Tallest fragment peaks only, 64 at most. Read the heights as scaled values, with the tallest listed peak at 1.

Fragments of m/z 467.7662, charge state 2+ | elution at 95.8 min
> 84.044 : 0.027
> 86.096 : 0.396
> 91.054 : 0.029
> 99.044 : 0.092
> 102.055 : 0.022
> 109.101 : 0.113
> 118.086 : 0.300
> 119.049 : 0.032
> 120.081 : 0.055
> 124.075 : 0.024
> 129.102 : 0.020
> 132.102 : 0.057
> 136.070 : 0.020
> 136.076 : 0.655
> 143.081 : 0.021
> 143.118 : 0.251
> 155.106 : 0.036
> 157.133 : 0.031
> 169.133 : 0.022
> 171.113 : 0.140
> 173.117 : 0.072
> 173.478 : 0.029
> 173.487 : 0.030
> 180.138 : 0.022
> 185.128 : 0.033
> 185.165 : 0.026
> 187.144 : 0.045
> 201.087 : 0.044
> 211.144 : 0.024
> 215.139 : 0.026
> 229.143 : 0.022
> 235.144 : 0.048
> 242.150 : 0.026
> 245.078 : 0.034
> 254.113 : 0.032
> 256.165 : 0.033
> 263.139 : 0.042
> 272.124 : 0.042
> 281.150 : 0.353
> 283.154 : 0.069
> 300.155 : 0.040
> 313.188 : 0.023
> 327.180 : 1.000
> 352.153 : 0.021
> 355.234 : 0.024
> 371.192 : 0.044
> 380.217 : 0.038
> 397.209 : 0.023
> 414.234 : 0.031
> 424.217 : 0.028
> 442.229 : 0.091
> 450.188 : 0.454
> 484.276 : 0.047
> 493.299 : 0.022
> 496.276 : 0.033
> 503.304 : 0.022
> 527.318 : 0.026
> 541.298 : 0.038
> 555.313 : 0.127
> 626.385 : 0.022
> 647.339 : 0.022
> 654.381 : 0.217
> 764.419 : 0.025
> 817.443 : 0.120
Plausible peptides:
#1 GLEAALVYV, probability 99%
Modifications: none
Elemental formula: C44H71N9O13
Bond coverage: 7 of 8
Protein's organism: Homo sapiens
Neutral mass: 933.518 Da
Order taken from the database: G1-L2
Fragment matches:
ion	m/z
y1	118.09
y2	281.15
y3	380.22
y4	493.30
y7	764.42
b2	171.11
b3	300.16
b4	371.19
b5	442.23
b6	555.31
b7	654.38
b8	817.44
y2-H2O	263.14
b5-H2O	424.22
a2	143.12
a5	414.23
a6	527.32
a7	626.39
internal AA	143.08
internal AL-CO	157.13
internal AL	185.13
internal EA	201.09
internal EAA-H2O	254.11
internal AAL	256.17
internal EAA	272.12
internal AALV	355.23
imm. E-H2O	84.04
imm. L/I	86.10
imm. E	102.06
imm. Y	136.08

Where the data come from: The sample under study is from Homo sapiens. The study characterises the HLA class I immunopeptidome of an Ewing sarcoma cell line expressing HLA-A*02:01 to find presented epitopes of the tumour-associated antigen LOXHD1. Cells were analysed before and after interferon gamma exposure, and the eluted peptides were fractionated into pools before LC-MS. Sample details: run type: fraction series; strain: SK-N-MC expressing HLA-A*02:01; material: cells; health: Ewing sarcoma; treatment: interferon gamma; dose: 100 IU/mL; time: 24 h; extract: HLA class I peptides (bb7.2 immunoprecipitation); fraction: 9. The workflow contained no protease digestion step. MS instrument: Orbitrap Fusion | fragmentation: HCD.